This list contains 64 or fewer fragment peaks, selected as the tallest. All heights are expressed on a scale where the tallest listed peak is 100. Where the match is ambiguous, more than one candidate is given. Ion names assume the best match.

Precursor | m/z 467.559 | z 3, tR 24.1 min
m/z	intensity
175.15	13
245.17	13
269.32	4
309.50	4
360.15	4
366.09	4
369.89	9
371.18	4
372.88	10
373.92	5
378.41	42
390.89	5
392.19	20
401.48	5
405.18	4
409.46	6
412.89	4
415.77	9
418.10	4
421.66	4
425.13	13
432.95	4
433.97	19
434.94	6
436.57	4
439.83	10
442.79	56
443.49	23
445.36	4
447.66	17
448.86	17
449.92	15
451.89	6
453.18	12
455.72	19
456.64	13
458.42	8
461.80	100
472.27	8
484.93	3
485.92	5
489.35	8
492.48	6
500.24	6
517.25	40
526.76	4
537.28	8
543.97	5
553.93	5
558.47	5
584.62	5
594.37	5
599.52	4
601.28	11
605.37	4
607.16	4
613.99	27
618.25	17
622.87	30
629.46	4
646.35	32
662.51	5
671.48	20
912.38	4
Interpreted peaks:
parent-H2O+++ 461.80
y7++ 442.79
y6++ 378.41
b5 517.25
b6 646.35
y11++ 622.87
b11++ or y11-H2O++ 613.99
b7++ 392.19
y7-H2O++ 433.97
y5 618.25
b8-H2O++ 447.66
y4++ 245.17
y1 175.15
y5-NH3 601.28
y11+++ 415.77
y4-NH3 472.27
y4 489.35
y10++ 594.37
y9++ 543.97
b8 912.38
Peptide call: RGTSDEHEASRR, probability 99%
Chemical formula: C53H89N23O22
Monoisotopic mass: 1399.6553 Da
Backbone bonds with an ion: 8 of 11
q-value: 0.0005
From protein: Multifunctional fusion protein (KATNAL1, A0A6J0T6T1)
Location: 411-422
Protein's organism: Pogona vitticeps
Observed mass: 1399.655 Da

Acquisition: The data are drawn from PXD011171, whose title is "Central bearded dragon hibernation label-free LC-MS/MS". The sample derives from Pogona vitticeps. The protein sample was treated with trypsin for digestion. What were the spectra measured on? Orbitrap Fusion Lumos. The fragment scans are low resolution (about ±0.5 m/z).